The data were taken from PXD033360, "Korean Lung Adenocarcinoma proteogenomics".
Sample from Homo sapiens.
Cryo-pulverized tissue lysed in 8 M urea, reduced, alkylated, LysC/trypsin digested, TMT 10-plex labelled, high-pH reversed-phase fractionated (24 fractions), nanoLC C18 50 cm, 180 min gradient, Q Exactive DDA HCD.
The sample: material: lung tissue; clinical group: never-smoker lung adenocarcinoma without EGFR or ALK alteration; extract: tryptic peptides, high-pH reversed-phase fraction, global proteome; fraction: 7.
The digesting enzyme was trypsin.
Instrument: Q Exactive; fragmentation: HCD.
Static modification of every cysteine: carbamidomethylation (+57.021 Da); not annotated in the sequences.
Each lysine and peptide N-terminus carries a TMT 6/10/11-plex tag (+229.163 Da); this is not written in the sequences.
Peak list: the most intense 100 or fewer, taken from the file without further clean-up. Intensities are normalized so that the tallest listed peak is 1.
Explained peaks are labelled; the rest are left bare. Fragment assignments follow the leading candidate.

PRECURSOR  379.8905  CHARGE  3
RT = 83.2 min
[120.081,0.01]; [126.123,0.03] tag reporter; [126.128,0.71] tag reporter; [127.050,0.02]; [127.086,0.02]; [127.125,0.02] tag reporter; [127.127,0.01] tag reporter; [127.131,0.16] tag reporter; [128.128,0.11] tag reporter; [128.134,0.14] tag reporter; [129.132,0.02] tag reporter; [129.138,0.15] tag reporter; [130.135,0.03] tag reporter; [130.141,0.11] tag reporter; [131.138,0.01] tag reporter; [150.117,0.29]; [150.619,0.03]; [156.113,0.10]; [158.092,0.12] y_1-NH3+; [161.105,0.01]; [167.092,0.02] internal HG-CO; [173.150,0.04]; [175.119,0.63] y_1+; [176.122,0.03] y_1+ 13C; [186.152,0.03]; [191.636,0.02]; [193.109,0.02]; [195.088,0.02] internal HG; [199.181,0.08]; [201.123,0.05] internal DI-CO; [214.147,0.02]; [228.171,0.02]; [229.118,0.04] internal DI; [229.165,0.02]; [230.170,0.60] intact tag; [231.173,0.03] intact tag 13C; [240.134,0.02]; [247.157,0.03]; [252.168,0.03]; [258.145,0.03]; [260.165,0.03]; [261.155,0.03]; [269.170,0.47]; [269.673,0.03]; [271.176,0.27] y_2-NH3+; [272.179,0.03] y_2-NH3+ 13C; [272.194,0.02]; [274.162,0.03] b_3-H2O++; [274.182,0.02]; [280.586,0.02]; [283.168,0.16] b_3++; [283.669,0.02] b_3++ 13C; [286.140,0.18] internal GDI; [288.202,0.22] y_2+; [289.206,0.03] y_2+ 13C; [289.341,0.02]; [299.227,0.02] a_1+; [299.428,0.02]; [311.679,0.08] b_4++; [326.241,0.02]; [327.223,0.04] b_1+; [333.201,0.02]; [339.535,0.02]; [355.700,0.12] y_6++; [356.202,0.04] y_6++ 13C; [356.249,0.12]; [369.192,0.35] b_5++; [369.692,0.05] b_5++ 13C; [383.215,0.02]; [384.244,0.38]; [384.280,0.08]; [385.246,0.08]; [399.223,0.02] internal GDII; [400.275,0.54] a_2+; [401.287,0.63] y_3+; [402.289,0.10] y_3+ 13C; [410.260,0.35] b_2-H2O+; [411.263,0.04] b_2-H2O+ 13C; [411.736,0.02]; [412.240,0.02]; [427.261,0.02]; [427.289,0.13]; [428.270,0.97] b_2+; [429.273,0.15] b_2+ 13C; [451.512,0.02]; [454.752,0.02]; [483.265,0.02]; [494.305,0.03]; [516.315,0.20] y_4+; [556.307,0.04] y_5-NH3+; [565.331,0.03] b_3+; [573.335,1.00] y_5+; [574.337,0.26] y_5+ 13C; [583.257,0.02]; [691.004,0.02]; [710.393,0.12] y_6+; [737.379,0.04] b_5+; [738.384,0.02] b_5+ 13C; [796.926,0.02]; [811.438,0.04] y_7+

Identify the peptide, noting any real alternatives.
PTHGDIIR [95%]

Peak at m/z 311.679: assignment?
The ion observed at m/z 311.679 is b_4++. It represents the first 4 residues (PTHG), charge 2+.

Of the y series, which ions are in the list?
y1, y2, y3, y4, y5, y6 and y7.

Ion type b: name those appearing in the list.
b1, b2, b3, b4 and b5.

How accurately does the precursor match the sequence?
A theoretical m/z of 379.8908 puts the error at -0.7 ppm.